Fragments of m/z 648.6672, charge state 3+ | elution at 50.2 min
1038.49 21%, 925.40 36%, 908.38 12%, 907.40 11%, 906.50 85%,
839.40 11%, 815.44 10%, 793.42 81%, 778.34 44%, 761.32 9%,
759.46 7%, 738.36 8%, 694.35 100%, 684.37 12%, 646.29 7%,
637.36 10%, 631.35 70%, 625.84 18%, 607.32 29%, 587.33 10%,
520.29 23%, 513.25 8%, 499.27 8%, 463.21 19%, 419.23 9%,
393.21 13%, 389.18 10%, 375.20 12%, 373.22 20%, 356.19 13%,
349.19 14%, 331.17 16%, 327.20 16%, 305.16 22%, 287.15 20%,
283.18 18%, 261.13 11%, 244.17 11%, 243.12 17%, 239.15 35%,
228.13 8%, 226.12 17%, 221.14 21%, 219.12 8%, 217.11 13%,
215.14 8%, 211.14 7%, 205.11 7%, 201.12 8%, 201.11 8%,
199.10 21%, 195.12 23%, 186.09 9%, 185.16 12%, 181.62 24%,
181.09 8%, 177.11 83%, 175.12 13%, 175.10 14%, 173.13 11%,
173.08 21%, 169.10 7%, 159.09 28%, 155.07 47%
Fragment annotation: y1 at 175.12, b2 at 226.12, y3-17 at 356.19, y3 at 373.22, internal NFI at 375.20, b3 at 389.18, y4 at 520.29, y5 at 607.32, y12(2+) at 684.37, y6 at 694.35, b7-17 at 761.32, b7 at 778.34, y7 at 793.42, y8 at 906.50, b8-18 at 907.40, b8-17 at 908.38, b8 at 925.40, b9 at 1038.49
Leading candidate: PQYSTSNFILVSSFPTR
How sure: confident, 99%
Runners-up: n/a
Chemical formula: C89H134N22O27
Calculated monoisotopic mass: 1942.9789 Da
Share of listed intensity explained: 41%
Backbone bonds with an ion: 12 of 16
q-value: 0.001
Protein match: GH01724p (p47, Q7K3Z3)
Location: 367-383
Taxon: Drosophila melanogaster
Observed mass: 1942.980 Da
Residues the ladder does not order: P1-Q2, S4-T5, S6-N7, P15-T16

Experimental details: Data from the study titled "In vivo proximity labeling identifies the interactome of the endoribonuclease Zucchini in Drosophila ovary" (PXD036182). Taxon: Drosophila melanogaster. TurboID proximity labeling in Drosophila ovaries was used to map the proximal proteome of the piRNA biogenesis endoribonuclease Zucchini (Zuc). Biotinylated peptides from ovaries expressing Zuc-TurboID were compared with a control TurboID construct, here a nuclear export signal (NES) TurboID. Sample details: material: ovary; extract: streptavidin-enriched biotinylated peptides. Peptides were generated by digestion with trypsin. Instrument used: Orbitrap Eclipse. Fragmentation used: HCD.